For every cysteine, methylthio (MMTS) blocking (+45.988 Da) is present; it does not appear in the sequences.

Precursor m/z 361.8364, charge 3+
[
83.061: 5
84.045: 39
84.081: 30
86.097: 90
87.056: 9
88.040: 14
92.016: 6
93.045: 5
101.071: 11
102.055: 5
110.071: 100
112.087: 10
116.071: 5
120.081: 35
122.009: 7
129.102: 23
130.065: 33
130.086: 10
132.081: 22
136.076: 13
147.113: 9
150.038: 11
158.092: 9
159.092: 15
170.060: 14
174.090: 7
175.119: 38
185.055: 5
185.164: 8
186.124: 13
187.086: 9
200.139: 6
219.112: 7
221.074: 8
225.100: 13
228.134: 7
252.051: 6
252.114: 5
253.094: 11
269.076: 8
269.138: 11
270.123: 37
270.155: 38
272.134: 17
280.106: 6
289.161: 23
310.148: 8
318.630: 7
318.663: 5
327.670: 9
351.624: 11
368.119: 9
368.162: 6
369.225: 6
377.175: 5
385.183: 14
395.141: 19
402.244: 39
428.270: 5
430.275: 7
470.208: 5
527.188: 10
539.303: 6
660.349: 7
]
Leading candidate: QWDDHLNR (99%)
Modifications: none | Elemental formula: C46H66N16O15 | Theoretical neutral mass: 1082.4894 Da | Mass error: -1.8 ppm | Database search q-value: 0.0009 | Protein: Uncharacterized protein LOC103524647 isoform X1 (LOC103524647, A0A1S3DUM4) | Measured neutral mass: 1082.487 Da | Order not shown by the fragments: Q1-W2
Peaks accounted for: immonium Q-NH3 at 84.045, immonium L/I at 86.097, immonium N at 87.056, immonium D at 88.040, a1 at 101.071, immonium H at 110.071, immonium R-NH3 at 112.087, y1-NH3 at 158.092, immonium W at 159.092, y1 at 175.119, int. LN-CO at 200.139, int. DH-CO at 225.100, int. LN at 228.134, int. DH at 253.094, y4 2+ at 270.155, y2-NH3 at 272.134, y2 at 289.161, y5-H2O 2+ at 318.663, y5 2+ at 327.670, int. DDH at 368.119, y6 2+ at 385.183, y3 at 402.244, b4-H2O at 527.188, y4 at 539.303

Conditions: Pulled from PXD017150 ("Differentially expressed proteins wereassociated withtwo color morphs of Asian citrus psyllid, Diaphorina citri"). The origin of the sample is Diaphorina citri. The peptides come from proteins digested with trypsin. The instrument used was Q Exactive.